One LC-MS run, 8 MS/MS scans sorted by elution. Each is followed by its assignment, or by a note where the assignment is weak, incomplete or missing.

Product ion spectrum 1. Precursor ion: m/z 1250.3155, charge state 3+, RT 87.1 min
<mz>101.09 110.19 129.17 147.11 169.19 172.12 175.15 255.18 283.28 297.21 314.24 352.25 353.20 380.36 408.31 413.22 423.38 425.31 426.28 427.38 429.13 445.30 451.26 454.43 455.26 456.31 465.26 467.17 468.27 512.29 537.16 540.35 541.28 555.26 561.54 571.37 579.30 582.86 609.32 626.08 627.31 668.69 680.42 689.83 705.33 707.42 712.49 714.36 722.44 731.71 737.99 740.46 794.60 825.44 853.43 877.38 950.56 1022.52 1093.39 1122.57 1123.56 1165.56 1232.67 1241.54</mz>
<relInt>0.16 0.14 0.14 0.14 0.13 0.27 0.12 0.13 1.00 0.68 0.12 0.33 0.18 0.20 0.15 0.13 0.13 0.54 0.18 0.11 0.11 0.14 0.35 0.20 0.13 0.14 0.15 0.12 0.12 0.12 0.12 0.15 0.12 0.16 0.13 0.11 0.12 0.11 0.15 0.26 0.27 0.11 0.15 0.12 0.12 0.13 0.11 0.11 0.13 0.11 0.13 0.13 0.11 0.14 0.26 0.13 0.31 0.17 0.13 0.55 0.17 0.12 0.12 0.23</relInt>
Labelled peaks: 147.11: y1 +K | 454.43: y4 +HAV | 825.44: y8 | 1122.57: y11 +PEA | 626.08: y12^2 +K | 1165.56: y21^2 | 283.28: b3 +[Delta:H(2)C(2)]-AGQ | 380.36: b4 +P | 451.26: b5 +A | 579.30: b6 +Q | 707.42: b7 +Q | 794.60: b8 +S | 1022.52: b10 +DL | 129.17: y1-H2O | 255.18: a3 | 352.25: a4 | 1232.67: b12-NH3 or y12-H2O | 110.19: imm. H | 1123.56: y11 13C
Top candidate: [Delta:H(2)C(2)]-AGQPAQQSDLINVAQLTAQYYVLKPEAGNAEHAVK [40%]; alternatively other [60%]

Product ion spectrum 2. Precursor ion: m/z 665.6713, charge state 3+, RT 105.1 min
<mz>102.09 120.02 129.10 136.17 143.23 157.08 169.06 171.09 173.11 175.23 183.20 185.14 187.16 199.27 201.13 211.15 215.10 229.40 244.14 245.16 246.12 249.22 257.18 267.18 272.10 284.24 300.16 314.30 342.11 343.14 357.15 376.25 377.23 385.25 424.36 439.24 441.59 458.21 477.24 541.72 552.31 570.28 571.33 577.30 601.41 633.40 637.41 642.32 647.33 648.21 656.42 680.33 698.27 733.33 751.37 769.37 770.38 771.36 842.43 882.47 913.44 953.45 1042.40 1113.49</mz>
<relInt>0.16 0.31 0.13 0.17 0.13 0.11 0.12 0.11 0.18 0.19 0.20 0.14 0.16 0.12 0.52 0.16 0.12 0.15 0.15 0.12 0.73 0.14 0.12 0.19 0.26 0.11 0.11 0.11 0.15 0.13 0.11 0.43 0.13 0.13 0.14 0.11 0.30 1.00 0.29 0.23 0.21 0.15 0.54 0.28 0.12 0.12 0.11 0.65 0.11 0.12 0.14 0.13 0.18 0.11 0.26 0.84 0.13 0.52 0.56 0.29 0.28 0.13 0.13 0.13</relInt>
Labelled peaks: 175.23: y1 +R | 246.12: y2 +A | 458.21: y4 +PD | 571.33: y5 +I | 642.32: y6 +A | 771.36: y7 +E | 842.43: y8 +A | 913.44: y9 +A | 1042.40: y10 +E | 1113.49: y11 +A | 342.11: b3 +[Acetyl]-ELG | 570.28: b5 +LD | 698.27: b6 +Q | 882.47: b8 +AI | 953.45: b9 +A | 477.24: b9^2 | 541.72: b10^2 +E | 577.30: b11^2 +A | 157.08: y1-H2O | 267.18: b2-H2O | 680.33: b6-H2O | 751.37: b7-H2O | 257.18: a2 | 769.37: b7 or b15^2
Top candidate: [Acetyl]-ELGLDQAIAEAAEAIPDAR [60%]; alternatively other [40%]

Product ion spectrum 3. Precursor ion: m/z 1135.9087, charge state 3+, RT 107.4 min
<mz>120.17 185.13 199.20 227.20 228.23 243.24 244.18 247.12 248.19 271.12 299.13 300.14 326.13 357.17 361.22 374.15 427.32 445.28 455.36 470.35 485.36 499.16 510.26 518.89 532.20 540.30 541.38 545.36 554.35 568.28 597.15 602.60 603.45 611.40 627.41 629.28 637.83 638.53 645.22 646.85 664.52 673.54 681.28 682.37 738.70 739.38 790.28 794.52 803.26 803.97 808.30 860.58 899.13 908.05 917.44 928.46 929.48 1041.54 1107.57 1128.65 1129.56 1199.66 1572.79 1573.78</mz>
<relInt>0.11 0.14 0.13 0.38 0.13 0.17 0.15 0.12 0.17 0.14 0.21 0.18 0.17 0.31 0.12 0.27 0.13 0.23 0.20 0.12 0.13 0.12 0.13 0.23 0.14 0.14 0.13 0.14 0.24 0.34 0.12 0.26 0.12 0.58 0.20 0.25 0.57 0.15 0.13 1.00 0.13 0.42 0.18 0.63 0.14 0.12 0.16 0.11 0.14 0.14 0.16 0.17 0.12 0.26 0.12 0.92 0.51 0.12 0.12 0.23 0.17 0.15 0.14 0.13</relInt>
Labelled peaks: 248.19: y2 +TK | 361.22: y3 +I | 928.46: y8 | 1041.54: y9 +L | 1128.65: y10 +S | 1199.66: y11 +A | 738.70: y13^2 +EF | 1572.79: y14 +P | 739.38: b13^2 | 803.97: b14^2 +E | 917.44: b16^2 +NL | 682.37: a5 or b12^2 | 120.17: imm. F | 929.48: y8 13C | 1129.56: y10 13C | 1573.78: y14 13C
Top candidate: [Carbamyl]-HHQTYVNNANAALENLPEFASLPVEELITK [35%]; alternatively other [65%]

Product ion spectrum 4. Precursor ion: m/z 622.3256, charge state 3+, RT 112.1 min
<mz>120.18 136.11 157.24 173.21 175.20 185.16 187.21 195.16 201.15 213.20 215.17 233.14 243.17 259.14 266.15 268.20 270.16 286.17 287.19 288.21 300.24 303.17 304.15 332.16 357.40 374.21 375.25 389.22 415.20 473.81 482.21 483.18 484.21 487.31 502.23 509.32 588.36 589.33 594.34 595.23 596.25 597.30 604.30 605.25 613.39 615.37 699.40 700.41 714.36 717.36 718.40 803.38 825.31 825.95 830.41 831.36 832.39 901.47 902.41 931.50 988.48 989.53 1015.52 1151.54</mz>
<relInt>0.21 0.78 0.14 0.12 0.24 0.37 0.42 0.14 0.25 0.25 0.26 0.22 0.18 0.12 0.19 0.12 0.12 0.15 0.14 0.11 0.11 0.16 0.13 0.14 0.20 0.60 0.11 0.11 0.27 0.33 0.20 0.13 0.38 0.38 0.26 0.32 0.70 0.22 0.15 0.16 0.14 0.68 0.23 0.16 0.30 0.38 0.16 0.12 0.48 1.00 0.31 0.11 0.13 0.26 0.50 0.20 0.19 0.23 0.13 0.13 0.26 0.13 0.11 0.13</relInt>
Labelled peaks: 175.20: y1 +R | 303.17: y2 +Q | 374.21: y3 +A | 487.31: y4 +L | 588.36: y5 +T | 717.36: y6 +E | 830.41: y7 +L | 901.47: y8 +A | 988.48: y9 +S | 1151.54: y10 +Y | 825.95: y15^2 | 215.17: b2 +[Delta:H(2)C(2)]-ST | 286.17: b3 +A | 415.20: b4 +E | 502.23: b5 +S | 615.37: b6 +I | 714.36: b7 +V | 699.40: y6-H2O | 268.20: b3-H2O | 484.21: b5-H2O | 597.30: b6-H2O | 473.81: b9-H2O^2 | 509.32: b10-H2O^2 | 187.21: a2 | 136.11: imm. Y | 375.25: y3 13C | 589.33: y5 13C | 718.40: y6 13C | 831.36: y7 13C | 902.41: y8 13C | 989.53: y9 13C
Top candidate: [Delta:H(2)C(2)]-STAESIVYSALETLAQR [85%]; alternatively other [15%]
Calculated mass: 1863.9578 Da
Residues whose order the peaks leave open: S1-T2

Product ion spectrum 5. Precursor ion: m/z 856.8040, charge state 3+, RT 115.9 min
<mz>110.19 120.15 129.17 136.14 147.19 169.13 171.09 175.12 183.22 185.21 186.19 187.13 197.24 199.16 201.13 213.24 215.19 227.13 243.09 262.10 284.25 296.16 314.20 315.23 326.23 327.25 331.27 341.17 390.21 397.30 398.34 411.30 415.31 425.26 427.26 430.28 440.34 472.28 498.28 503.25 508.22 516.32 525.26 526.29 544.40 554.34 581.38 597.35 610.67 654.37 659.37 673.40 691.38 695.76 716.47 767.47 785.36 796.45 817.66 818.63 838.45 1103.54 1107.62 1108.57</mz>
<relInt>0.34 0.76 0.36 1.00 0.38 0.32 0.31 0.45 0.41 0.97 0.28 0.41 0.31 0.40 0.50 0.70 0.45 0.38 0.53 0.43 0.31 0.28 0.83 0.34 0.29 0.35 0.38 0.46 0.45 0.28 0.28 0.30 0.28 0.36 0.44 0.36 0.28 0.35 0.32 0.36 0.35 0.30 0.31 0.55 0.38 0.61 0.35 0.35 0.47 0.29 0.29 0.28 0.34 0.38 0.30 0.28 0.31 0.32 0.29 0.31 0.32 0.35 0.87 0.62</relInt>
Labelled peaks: 147.19: y1 +K | 659.37: y7 | 796.45: y8 +H | 1107.62: y11 +PTL | 213.24: b2 +VL | 314.20: b3 +T | 544.40: b5 +ET | 129.17: y1-H2O | 296.16: b3-H2O | 425.26: b4-H2O | 185.21: a2 | 415.31: a4 | 817.66: y23-H2O^3 or y16^2 | 110.19: imm. H | 120.15: imm. F | 1108.57: y11 13C
Top candidate: VLTETIFELMGIIPTLHGGQAQAK isolated at M+1 [90%]
Formula: C116H191N29O34S
Calculated mass: 2566.3829 Da
Residues whose order the peaks leave open: V1-L2, E4-T5, I6-I13, P14-L16, G18-A23

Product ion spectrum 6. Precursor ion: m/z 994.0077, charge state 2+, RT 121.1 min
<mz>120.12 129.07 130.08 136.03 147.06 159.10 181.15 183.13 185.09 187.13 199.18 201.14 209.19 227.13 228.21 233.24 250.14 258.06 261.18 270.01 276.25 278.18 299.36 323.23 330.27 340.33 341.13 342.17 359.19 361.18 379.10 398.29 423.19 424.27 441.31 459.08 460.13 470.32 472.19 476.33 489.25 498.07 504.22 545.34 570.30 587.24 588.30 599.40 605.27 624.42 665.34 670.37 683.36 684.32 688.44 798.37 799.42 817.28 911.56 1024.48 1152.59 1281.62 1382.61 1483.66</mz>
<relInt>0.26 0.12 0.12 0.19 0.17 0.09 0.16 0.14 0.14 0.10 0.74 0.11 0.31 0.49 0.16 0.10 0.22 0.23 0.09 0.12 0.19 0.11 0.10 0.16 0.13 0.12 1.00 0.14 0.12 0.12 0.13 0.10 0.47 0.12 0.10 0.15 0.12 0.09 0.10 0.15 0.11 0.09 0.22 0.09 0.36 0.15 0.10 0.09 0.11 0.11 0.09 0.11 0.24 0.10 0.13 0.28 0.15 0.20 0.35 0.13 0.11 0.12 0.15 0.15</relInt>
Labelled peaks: 147.06: y1 +K | 276.25: y2 +E | 423.19: y3 +F | 570.30: y4 +F | 683.36: y5 +L | 798.37: y6 +D | 911.56: y7 +L | 1024.48: y8 +I | 1152.59: y9 +Q | 1281.62: y10 +E | 1382.61: y11 +T | 1483.66: y12 +T | 227.13: b2 +[Acetyl]-AL | 341.13: b3 +N | 504.22: b4 +Y | 605.27: b5 +T | 129.07: y1-H2O | 665.34: y5-H2O | 209.19: b2-H2O | 323.23: b3-H2O | 587.24: b5-H2O | 817.28: b7-H2O | 199.18: a2 | 476.33: a4 | 120.12: imm. F | 136.03: imm. Y | 424.27: y3 13C | 684.32: y5 13C | 799.42: y6 13C
Top candidate: [Acetyl]-ALNYTTEQILDLFFEK [85%]; alternatively other [15%]
Formula: C93H139N19O29
Calculated mass: 1985.9986 Da
Residues whose order the peaks leave open: A1-L2

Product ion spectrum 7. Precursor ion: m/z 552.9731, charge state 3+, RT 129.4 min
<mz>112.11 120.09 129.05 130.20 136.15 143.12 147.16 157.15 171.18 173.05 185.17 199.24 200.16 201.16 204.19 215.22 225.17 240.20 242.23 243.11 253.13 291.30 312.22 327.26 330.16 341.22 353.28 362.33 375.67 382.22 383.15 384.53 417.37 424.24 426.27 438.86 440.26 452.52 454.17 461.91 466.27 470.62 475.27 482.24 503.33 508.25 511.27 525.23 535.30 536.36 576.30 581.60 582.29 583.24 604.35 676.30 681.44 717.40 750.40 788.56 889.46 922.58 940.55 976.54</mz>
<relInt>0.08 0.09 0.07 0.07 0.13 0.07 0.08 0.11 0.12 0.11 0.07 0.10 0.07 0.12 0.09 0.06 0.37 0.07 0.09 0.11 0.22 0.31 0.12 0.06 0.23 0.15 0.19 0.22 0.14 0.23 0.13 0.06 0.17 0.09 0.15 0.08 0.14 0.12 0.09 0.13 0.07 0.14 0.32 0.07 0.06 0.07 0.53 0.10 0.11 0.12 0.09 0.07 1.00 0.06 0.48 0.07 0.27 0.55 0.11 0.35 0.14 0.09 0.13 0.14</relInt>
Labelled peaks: 147.16: y1 +K | 204.19: y2 +G | 291.30: y3 +S | 362.33: y4 +A | 475.27: y5 +L | 604.35: y6 +E | 717.40: y7 +L | 788.56: y8 +A | 889.46: y9 +T | 976.54: y10 +S | 253.13: b2 +[Delta:H(2)C(2)]-IL | 382.22: b3 +E | 511.27: b4 +E | 582.29: b5 +A | 681.44: b6 +V | 940.55: b9 +STA | 470.62: b9^2 | 129.05: y1-H2O | 426.27: b8-H2O^2 | 461.91: b9-H2O^2 | 112.11: a1 | 225.17: a2 | 750.40: b7-H2O or y15-H2O^2 | 583.24: b5 13C
Top candidate: [Delta:H(2)C(2)]-ILEEAVSTALELASGK [90%]
Calculated mass: 1655.8982 Da
Residues whose order the peaks leave open: I1-L2

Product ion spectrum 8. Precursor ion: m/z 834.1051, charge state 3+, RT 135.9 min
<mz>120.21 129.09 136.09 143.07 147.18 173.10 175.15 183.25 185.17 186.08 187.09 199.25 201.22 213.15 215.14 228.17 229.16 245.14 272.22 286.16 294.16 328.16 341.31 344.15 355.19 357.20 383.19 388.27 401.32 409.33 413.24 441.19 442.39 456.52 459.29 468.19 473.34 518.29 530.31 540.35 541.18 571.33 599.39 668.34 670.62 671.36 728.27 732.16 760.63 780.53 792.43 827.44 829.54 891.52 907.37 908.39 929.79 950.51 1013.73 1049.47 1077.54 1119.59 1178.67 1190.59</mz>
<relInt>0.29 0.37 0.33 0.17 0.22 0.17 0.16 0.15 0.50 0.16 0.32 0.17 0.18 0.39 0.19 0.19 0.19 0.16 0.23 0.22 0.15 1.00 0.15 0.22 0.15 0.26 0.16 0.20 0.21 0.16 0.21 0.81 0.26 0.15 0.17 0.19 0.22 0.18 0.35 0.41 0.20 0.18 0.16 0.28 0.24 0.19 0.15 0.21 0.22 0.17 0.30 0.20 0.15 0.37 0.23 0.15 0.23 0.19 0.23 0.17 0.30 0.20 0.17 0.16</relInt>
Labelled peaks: 147.18: y1 +K | 388.27: y3 +IQ | 459.29: y4 +A | 530.31: y5 +A | 792.43: y7 +DM[Oxidation] | 891.52: y8 +V | 1119.59: y10 +DI | 1190.59: y11 +A | 213.15: b2 +[Acetyl]-AV | 328.16: b3 +D | 441.19: b4 +L | 540.35: b5 +V | 668.34: b6 +Q | 599.39: b11^2 | 129.09: y1-H2O | 185.17: a2 | 413.24: a4 | 120.21: imm. F | 442.39: b4 13C | 541.18: b5 13C
Top candidate: [Acetyl]-AVDLVQPFVEGLADIVDM[Oxidation]AAIQK [90%]
Formula: C112H182N26O36S
Calculated mass: 2499.2931 Da
Residues whose order the peaks leave open: A1-V2, P7-G11, D14-I15, D17-M18, I21-Q22

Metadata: The specimen is from Salmonella phage SPN3US. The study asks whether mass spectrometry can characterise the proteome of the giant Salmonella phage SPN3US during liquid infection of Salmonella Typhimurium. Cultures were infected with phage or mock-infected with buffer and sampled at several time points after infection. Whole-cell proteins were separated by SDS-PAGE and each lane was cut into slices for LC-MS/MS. Experimental condition: material: cells; medium: M9CA medium with glucose. Protease used: trypsin. Mass spectrometer: Orbitrap Fusion Lumos. MS2 resolution: low (0.5 m/z tolerance).